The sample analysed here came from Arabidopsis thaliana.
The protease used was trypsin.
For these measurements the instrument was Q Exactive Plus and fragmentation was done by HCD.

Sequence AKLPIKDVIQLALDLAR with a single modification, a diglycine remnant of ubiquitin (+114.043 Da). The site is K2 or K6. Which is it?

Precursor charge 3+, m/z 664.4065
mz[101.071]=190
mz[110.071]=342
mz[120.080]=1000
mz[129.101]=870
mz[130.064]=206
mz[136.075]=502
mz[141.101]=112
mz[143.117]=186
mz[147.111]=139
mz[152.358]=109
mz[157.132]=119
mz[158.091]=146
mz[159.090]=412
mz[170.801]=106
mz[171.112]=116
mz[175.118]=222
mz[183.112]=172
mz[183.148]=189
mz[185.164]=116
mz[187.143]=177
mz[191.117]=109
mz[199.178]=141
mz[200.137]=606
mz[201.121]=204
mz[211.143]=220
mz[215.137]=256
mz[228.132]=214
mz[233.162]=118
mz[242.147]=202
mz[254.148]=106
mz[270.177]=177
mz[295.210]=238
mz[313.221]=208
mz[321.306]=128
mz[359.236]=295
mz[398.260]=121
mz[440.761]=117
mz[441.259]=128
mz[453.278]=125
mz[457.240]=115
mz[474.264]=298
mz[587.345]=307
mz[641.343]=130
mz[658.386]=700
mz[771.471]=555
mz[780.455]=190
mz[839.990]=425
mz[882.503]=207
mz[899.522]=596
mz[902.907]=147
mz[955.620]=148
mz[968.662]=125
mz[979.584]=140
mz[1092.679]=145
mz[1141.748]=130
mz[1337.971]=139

The site of modification is K6; the peptide is AKLPIK(gg)DVIQLALDLAR. The assignment to K6 agrees with b2 at 200.137, b3 at 313.221 and y14^2 at 839.990, while the assignment to K2 does not.

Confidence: almost certain, 99%
Ions assigned: 658.386 y6, 200.137 b2, 899.522 y8, 771.471 y7, 839.990 y14^2, 587.345 y5, 474.264 y4, 359.236 y3, 295.210 b3-H2O, 175.118 y1, 211.143 internal LP, 313.221 b3, 882.503 y8-NH3, 242.147 internal IQ, 101.071 Imm-Q, 780.455 internal PIK(gg)DVI, 183.148 internal LP-CO, 183.112 b2-NH3, 158.091 y1-NH3, 1092.679 b9, 979.584 b8, 441.259 y8-H2O^2, 453.278 internal PIK(gg), 440.761 b7^2, 457.240 y4-NH3